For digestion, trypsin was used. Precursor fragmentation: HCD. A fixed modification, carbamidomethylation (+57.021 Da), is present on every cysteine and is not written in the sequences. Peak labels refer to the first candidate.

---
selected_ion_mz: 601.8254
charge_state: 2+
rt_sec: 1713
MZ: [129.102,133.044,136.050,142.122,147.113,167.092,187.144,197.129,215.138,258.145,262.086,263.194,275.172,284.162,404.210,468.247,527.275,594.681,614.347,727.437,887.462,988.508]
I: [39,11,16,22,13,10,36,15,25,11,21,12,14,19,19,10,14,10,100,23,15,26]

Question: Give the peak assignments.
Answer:
- y1-H2O, 129.102
- immonium C(cam), 133.044
- y1, 147.113
- a2, 187.144
- b2-H2O, 197.129
- b2, 215.138
- y2-NH3, 258.145
- int. TC, 262.086
- y2, 275.172
- y3, 404.210
- int. PIEQ, 468.247
- y5, 614.347
- y6, 727.437
- y7, 887.462
- y8, 988.508

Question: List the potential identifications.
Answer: LTTCLPIEQK (almost certain)

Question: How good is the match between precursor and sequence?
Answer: The calculated m/z is 601.8261, so the error is -1.2 ppm.

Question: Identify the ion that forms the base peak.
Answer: The ion at m/z 614.347 is y5, corresponding to the last 5 residues (PIEQK), charge 1+.